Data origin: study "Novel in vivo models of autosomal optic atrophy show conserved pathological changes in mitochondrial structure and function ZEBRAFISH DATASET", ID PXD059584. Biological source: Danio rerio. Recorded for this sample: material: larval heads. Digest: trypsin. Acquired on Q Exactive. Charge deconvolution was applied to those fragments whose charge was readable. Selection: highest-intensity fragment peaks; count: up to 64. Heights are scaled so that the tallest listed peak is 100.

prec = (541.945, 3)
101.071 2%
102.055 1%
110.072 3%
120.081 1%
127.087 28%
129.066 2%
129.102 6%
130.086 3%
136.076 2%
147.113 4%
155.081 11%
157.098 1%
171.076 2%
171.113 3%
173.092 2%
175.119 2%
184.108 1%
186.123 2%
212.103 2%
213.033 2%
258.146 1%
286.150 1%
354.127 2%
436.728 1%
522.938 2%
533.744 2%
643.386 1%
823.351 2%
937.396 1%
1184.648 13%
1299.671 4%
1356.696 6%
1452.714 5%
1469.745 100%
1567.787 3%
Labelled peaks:
175.119 → y1
643.386 → y7
1184.648 → y13
1299.671 → y14
1356.696 → y15
1469.745 → y16
522.938 → y17^3
155.081 → b2
286.150 → y3-NH3
1452.714 → y16-NH3
127.087 → a2
101.071 → internal-AG-CO
129.066 → internal-AG
129.102 → internal-VG-CO
157.098 → internal-VG
171.076 → internal-P[+15.9949]G
171.113 → internal-GL
102.055 → immonium E
First choice: GPP[+15.9949]GDAGRAGEAGLVGAR
Match confidence: uncertain, 40%
Runners-up: nothing close